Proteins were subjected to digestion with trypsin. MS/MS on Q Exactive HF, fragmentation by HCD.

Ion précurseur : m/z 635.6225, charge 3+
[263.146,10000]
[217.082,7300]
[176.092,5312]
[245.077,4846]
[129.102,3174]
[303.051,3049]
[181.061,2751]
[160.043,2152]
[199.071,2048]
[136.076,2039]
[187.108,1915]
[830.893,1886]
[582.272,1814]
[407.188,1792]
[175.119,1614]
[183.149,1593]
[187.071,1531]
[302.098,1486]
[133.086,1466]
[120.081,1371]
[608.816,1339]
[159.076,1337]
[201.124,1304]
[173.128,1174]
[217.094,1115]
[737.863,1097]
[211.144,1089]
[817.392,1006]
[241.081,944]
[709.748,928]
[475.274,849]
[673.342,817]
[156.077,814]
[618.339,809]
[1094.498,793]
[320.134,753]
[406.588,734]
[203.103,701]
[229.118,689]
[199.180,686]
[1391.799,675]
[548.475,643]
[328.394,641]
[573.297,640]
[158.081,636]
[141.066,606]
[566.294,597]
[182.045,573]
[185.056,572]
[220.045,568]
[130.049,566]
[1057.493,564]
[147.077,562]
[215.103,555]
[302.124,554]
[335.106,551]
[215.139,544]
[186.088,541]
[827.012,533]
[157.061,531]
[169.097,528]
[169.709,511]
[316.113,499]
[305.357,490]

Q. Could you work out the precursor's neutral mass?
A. The value is 1903.846 Da, the product of (m/z − 1.00728) and 3.

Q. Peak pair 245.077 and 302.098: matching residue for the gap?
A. The peaks are 57.021 apart, matching glycine (G) with residue mass 57.021.

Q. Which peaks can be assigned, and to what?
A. 175.119 = y1 +R; 475.274 = y4 +SGR; 573.297 = y10++; 608.816 = y11++ +A; 673.342 = y12++ +E; 737.863 = y13++ +E; 830.893 = y15++ +GE; 245.077 = b2 +DE; 302.098 = b3 +G; 217.082 = a2; 316.113 = internal EGE

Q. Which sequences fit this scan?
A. DEGEEEAEVELAESGRR 0.99

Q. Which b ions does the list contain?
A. b2 and b3.

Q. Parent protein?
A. Myosin-14 (MYH14, Q7Z406), residues 72 to 88.

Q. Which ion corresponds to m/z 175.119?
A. The peak at m/z 175.119 is assigned to y1, which represents the last residue (R), charge 1+.